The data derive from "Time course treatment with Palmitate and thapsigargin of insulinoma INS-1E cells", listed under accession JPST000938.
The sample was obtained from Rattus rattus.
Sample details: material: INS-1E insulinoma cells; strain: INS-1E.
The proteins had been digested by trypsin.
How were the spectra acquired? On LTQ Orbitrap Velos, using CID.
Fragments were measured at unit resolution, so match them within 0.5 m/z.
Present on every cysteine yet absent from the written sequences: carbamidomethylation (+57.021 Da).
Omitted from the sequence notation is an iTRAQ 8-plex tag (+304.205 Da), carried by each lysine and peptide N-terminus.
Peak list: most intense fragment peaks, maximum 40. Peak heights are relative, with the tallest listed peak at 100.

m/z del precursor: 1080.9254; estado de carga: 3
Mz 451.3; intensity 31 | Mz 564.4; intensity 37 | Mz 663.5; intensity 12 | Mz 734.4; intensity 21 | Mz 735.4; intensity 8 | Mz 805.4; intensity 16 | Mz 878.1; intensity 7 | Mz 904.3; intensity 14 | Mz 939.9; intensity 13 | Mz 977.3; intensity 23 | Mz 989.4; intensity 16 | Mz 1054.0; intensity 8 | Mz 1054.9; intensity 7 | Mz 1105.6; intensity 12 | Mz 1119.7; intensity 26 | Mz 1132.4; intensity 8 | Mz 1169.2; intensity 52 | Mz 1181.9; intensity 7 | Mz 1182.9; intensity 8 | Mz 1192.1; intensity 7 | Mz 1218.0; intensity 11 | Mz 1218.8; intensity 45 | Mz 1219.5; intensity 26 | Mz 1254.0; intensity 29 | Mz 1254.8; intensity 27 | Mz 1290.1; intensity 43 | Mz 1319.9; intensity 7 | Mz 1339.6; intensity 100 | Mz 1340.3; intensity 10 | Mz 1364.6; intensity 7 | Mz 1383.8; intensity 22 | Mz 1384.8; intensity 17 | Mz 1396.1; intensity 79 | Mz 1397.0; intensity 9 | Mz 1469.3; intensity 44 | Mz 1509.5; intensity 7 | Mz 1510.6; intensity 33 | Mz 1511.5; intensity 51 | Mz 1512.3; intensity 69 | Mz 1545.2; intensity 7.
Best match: NAM[Oxidation]QIVGFSDPEAESVLEVVAAVLK
Chance of being right: 90%
Mass error: -0.9 ppm
Backbone bonds with an ion: 9 of 24
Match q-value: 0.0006
Source protein: Unconventional myosin-Ib (Myo1b, Q05096)
Protein positions: 256-280
Neutral mass: 3239.754 Da
Matched peaks: 451.3 y1 | 564.4 y2 | 663.5 y3 | 734.4 y4 | 735.4 y4 iso1 | 805.4 y5 or b12++ | 904.3 y6 | 939.9 b15-H2O++ | 977.3 b6 | 989.4 b16-H2O++ | 1119.7 b18++ | 1132.4 y19++ or y8 | 1169.2 b19++ | 1218.8 b20++ | 1254.0 b21++ | 1290.1 b22++ | 1339.6 b23++ | 1383.8 b10 | 1384.8 b10 iso1 | 1396.1 b24++